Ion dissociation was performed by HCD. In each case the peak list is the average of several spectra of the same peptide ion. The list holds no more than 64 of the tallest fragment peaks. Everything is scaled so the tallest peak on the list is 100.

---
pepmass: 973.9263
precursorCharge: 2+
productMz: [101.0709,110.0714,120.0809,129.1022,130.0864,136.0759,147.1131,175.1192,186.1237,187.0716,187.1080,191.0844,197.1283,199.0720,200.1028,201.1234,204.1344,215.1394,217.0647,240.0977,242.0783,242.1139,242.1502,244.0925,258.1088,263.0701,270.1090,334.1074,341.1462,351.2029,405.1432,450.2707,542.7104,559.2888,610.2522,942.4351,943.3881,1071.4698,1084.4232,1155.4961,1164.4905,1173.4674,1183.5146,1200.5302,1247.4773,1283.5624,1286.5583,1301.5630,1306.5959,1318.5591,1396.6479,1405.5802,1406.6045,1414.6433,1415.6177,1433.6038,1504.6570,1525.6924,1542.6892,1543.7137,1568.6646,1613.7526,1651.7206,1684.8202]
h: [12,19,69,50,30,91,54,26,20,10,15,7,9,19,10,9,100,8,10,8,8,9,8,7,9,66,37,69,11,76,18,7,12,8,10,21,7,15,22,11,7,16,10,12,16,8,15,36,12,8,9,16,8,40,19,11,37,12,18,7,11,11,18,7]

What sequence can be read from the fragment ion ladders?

Converting the precursor at m/z 973.9263 (2+) to neutral mass gives 1945.838 Da.

y ladder, starting at 19.018 for water plus a proton, read from the C-terminus:
y1 147.1131: +128.0953 = K
y2 204.1344: +57.0213 = G
y3 351.2029: +147.0685 = F
y4 450.2707: +99.0678 = V
y ion 1071.4698: +621.1991 = an unresolved gap
y ion 1200.5302: +129.0604 = E
y ion 1301.5630: +101.0328 = T
y ion 1414.6433: +113.0803 = L/I
y ion 1542.6892: +128.0459 = Q
From the end of the y ladder to the whole peptide (MH+): 404.16 = an unresolved gap

Reading from the N-terminal end, the b series starts at a proton (1.007):
b2 263.0701: +262.0628 = perhaps D + M(+15.99), or M + M (order unknown)
b3 334.1074: +71.0373 = A
b4 405.1432: +71.0358 = A
b ion 1084.4232: +679.2800 = an unresolved gap
b ion 1247.4773: +163.0541 = Y

Joining the ladders at b 1084.4232 and y 1071.4698: 208.04 = an unresolved gap
Joining the ladders at b 1247.4773 and y 450.2707: 250.10 = perhaps S + Y (order unknown)

The steps fix <gap 262.0628>AAQLTE<gap 208.04>Y<gap 250.10>VFGK, where a mass stands for residues that they leave open. Each L may be isoleucine.

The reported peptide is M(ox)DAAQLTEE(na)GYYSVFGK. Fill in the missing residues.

262.0628: M(ox)D, 262.062 by calculation
208.04: E(na)G, 208.046 by calculation
250.10: YS, 250.095 by calculation
The whole peptide comes to 1945.838 Da, against 1945.838 measured.

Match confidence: secure, 99%
What each peak is: [(204.1344, "y2"), (136.0759, "Imm-Y"), (351.2029, "y3"), (334.1074, "b3"), (120.0809, "Imm-F"), (263.0701, "b2"), (147.1131, "y1"), (129.1022, "y1-H2O"), (1414.6433, "y12"), (270.1090, "b3-CH4SO"), (1301.5630, "y11"), (130.0864, "y1-NH3"), (1084.4232, "b10"), (186.1237, "y2-H2O"), (199.0720, "b2-CH4SO"), (1542.6892, "y13"), (405.1432, "b4"), (1247.4773, "b11"), (1071.4698, "y9"), (187.1080, "y2-NH3"), (1200.5302, "y10"), (101.0709, "Imm-Q"), (1525.6924, "y13-NH3"), (1613.7526, "y14"), (341.1462, "b4-CH4SO"), (200.1028, "internal AQ"), (187.0716, "internal DA"), (1396.6479, "y12-H2O"), (197.1283, "internal LT-H2O"), (258.1088, "internal DAA"), (242.1502, "internal QL"), (1283.5624, "y11-H2O"), (215.1394, "internal LT"), (450.2707, "y4"), (1543.7137, "y13 isotope")]